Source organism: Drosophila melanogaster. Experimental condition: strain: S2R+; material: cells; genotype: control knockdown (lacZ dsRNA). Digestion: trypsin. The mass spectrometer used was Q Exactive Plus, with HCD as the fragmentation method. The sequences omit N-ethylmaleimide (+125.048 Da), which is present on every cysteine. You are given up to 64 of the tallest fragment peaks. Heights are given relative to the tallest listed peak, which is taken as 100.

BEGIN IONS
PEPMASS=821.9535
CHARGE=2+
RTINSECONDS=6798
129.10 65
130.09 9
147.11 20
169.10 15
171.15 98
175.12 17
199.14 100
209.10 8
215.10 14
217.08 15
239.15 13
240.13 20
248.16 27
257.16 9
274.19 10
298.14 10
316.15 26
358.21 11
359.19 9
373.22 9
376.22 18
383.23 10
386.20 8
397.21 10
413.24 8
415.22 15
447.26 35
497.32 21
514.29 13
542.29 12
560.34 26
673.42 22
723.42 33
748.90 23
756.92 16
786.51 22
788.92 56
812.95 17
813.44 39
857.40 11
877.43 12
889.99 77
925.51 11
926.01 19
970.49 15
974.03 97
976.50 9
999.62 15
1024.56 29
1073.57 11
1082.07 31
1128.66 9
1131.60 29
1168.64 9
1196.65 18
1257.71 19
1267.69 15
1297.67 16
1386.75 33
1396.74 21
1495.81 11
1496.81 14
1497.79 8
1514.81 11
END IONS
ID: KQEEENVLLLAQTK
Confidence: firm
PTMs: none; Protein match: Golgin-245 (Golgin245, Q9W1R3); Position in protein: 309-322; Species: Drosophila melanogaster; Stretches of unproven order: N6-V7
Peak identities:
  129.10 y1-H2O
  130.09 y1-NH3
  147.11 y1
  239.15 b2-H2O
  240.13 b2-NH3
  248.16 y2
  257.16 b2
  358.21 a3
  359.19 y3-NH3
  376.22 y3
  386.20 b3
  447.26 y4
  542.29 b9++
  560.34 y5
  673.42 y6
  748.90 b13++
  786.51 y7
  812.95 p-H2O++
  813.44 p-NH3++
  857.40 b7
  970.49 b8
  999.62 y9
  1128.66 y10
  1196.65 b10
  1257.71 y11
  1267.69 b11
  1386.75 y12
  1497.79 y13-NH3
  1514.81 y13